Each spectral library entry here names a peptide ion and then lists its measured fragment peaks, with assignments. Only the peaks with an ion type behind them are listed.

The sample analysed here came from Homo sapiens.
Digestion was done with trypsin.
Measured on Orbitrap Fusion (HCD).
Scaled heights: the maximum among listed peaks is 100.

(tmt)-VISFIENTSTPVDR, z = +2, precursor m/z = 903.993
175.119 61 y1
230.170 100 cleaved tag
301.243 28 a1
329.238 48 b1
442.323 28 b2
469.239 15 y4-NH3
486.266 12 y4
529.355 15 b3
676.428 13 b4
789.508 15 b5
889.440 17 y8
894.991 19 parent-H2O(2+)
918.553 12 b6
1018.481 13 y9
1131.576 21 y10
1278.635 11 y11
1365.662 37 y12
1478.750 47 y13
1632.859 16 b13
Certainty: 99%

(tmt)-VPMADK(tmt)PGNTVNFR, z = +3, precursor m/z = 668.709
120.081 4 Imm-F
175.119 13 y1
230.170 60 cleaved tag
301.244 34 a1
322.187 7 y2
329.238 57 b1
419.204 3 y3-NH3
550.831 15 b6(2+)
631.366 57 y9(2+)
663.034 6 parent-NH3(3+)
684.889 4 b9(2+)
688.875 4 y10(2+)
724.398 7 y11(2+)
735.410 5 b10(2+)
743.397 23 b5
772.423 7 int PMADK(tmt)
784.946 5 b11(2+)
789.916 4 y12(2+)
807.414 3 y7
829.937 4 y13-NH3(2+)
838.444 100 y13(2+)
841.974 7 b12(2+)
904.465 23 y8
Certainty: 99%

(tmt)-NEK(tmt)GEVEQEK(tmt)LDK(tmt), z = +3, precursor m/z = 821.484
230.170 86 cleaved tag
344.213 9 b1
376.276 99 y1
473.256 11 b2
481.326 26 y4(2+)
491.303 23 y2
508.791 12 b5(2+)
545.849 7 y5(2+)
604.388 19 y3
609.876 23 y6(2+)
622.848 18 b7(2+)
686.879 7 b8(2+)
723.933 13 y8(2+)
751.398 11 b9(2+)
815.478 36 parent-H2O(3+)
815.809 81 parent-NH3(3+)
816.959 13 y10(2+)
830.514 12 b3
930.027 27 b10(2+)
961.641 14 y4
986.572 16 b11(2+)
995.587 16 y11(2+)
1016.574 22 b5
1044.083 100 b12(2+)
1090.693 8 y5
1115.645 10 b6
1244.693 24 b7
1501.792 13 b9
Certainty: 99%

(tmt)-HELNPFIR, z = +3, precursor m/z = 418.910
102.055 24 Imm-E
110.071 13 Imm-H
120.081 6 Imm-F
158.092 5 y1-NH3
175.119 32 y1
184.118 14 b1(2+)
217.133 11 int PF-CO
230.170 31 cleaved tag
245.128 12 int PF
248.639 25 b2(2+)
266.665 17 y4(2+)
271.176 8 y2-NH3
288.203 16 y2
305.181 8 b3(2+)
339.234 14 a1
353.689 6 b4-NH3(2+)
358.213 3 int PFI
362.203 8 b4(2+)
367.229 77 b1
435.271 33 y3
468.277 10 a2
496.271 91 b2
515.297 10 y4-NH3
532.324 100 y4
581.361 3 a3
609.356 16 b3
629.340 6 y5-NH3
646.367 21 y5
695.403 3 a4
723.400 14 b4
759.453 3 y6
Certainty: 99%

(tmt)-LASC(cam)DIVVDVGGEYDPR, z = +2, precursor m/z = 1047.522
136.076 4 Imm-Y
158.092 2 y1-NH3
175.119 20 y1
230.170 18 cleaved tag
255.144 5 y2-NH3
272.171 100 y2
315.259 2 a1
343.254 6 b1
414.288 4 b2
501.323 3 b3
776.382 19 b5
889.466 11 b6
892.414 8 y8
988.533 14 b7
1087.602 7 b8
1202.630 17 b9
1301.697 5 b10
1318.659 4 y12
1544.771 2 b13
1751.782 3 y16
1822.872 19 b15
Certainty: 99%

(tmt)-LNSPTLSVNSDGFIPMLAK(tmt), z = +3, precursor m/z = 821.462
120.081 9 Imm-F
201.106 7 int PM-CO
202.082 3 int NS
229.100 8 int PM
230.170 11 cleaved tag
301.150 2 int SVN
342.183 3 int IPM
374.129 3 int NSDG
376.275 22 y1
394.748 8 y5(2+)
447.313 21 y2
457.297 4 b2
544.329 8 b3
560.397 19 y3
691.438 8 y4
724.420 2 b5-H2O
742.431 12 b5
788.491 100 y5
827.520 2 a6
837.503 2 b6-H2O
855.514 21 b6
901.574 7 y6
924.534 10 b7-H2O
942.546 17 b7
1023.606 6 b8-H2O
1041.615 17 b8
1155.658 7 b9
1242.689 3 b10
1357.711 4 b11
1414.737 9 b12
1533.802 4 a13
1561.807 8 b13
1674.897 4 b14
Certainty: 99%